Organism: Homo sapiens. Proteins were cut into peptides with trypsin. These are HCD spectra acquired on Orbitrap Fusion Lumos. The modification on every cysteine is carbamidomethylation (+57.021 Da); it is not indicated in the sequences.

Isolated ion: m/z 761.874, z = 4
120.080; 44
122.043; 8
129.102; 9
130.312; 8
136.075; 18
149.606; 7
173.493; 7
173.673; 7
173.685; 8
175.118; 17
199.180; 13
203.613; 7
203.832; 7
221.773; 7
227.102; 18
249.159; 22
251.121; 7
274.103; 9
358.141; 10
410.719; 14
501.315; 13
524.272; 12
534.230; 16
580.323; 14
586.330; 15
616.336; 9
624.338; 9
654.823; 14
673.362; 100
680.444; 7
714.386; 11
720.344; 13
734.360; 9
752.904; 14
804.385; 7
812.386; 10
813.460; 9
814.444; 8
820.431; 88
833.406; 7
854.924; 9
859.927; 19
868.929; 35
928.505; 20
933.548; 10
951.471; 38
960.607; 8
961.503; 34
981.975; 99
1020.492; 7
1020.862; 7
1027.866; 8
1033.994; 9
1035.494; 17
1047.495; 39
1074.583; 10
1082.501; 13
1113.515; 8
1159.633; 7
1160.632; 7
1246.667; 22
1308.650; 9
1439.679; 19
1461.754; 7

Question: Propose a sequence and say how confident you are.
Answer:
#1 SADVEKLADELHMPSLPEMMFGDNVLR - fairly confident, 90%

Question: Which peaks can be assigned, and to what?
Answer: {"y6": 673.362, "b18++": 981.975, "y7": 820.431, "imm F": 120.080, "b19++": 1047.495, "y8": 951.471, "b16++": 868.929, "b16-H2O++": 859.927, "b13": 1439.679, "internal PE": 227.102, "y1": 175.118, "b12++": 654.823, "y7++": 410.719, "y9": 1082.501, "y4": 501.315, "b13++": 720.344, "internal PSLPE": 524.272, "b15++": 812.386, "internal PEM": 358.141, "b3": 274.103, "y5": 616.336, "b12": 1308.650}

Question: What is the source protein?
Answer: TIP41-like protein (TIPRL, O75663), residues 30 to 56.

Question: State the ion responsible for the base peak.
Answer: m/z 673.362 = y6; the last 6 residues (GDNVLR), charge 1+.